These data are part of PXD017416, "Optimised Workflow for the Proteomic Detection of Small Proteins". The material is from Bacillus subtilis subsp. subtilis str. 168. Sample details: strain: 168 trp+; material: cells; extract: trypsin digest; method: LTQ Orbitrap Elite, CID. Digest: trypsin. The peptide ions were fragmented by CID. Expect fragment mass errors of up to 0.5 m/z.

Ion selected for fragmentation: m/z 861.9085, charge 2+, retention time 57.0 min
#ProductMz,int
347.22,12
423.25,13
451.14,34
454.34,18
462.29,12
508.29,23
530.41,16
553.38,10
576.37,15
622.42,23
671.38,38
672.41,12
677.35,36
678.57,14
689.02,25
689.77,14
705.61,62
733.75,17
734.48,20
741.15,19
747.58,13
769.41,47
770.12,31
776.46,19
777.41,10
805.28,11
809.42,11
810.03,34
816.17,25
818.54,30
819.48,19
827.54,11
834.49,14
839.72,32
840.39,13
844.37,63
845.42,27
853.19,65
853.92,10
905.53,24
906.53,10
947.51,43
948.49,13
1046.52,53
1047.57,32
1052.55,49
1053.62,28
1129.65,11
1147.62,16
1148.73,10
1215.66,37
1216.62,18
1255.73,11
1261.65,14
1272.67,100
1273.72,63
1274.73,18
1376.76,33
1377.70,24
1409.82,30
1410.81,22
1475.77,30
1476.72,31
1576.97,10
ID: [Carbamidomethyl]-GAGAHGYFEVTNDVTK (80%); or anything else (20%)
Observed mass: 1721.802 Da
Interpreted peaks:
347.22: y3
423.25: a5
451.14: b5
462.29: y4
508.29: b6
576.37: y5
671.38: b7
672.41: b7 13C
677.35: y6
689.02: b13²⁺
705.61: y12²⁺
741.15: y13²⁺
769.41: y14²⁺
776.46: y7
777.41: y7 13C
818.54: b8
819.48: b8 13C
853.19: precursor-H2O²⁺
905.53: y8
906.53: y8 13C
947.51: b9
948.49: b9 13C
1046.52: b10
1047.57: b10 13C
1052.55: y9
1053.62: y9 13C
1129.65: b11-H2O
1147.62: b11
1148.73: b11 13C
1215.66: y10
1216.62: y10 13C
1261.65: b12
1272.67: y11
1273.72: y11 13C
1376.76: b13
1377.70: b13 13C
1409.82: y12
1410.81: y12 13C
1475.77: b14
1476.72: b14 13C